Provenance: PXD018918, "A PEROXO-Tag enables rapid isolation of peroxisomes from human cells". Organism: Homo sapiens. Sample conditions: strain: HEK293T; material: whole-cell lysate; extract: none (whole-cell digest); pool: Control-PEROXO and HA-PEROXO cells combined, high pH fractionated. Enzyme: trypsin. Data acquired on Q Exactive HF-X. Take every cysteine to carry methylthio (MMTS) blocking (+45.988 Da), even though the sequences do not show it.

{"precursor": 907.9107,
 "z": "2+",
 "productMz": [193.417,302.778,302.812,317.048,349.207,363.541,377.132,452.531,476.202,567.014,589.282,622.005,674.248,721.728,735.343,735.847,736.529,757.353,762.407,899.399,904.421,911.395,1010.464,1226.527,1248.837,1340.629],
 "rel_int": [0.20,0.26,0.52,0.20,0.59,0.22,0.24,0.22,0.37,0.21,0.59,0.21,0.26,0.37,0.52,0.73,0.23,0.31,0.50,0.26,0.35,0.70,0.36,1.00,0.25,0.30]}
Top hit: CINVLSEVCGQDITTK
Estimated confidence: very likely, 90%
Close rivals: nothing close
Mods: only the fixed ones; Chemical formula: C73H127N19O26S4; Theoretical neutral mass: 1813.8082 Da; Intensity explained: 50%; Backbone bonds with an ion: 7 of 15; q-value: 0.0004; Source protein: Serine/threonine-protein phosphatase 2A 65 kDa regulatory subunit A alpha isoform (PPP2R1A, P30153); Protein positions: 504-519; Species: Homo sapiens; Order not fixed by the main ion series: C1-N3, S6-E7, G10-I13, T14-K16
Ions assigned: 1226.527 y11 | 911.395 y8 | 349.207 y3 | 589.282 b5 | 762.407 y7 | 476.202 b4 | 1010.464 y9 | 904.421 b8 | 899.399 precursor-NH3(2+) | 377.132 b3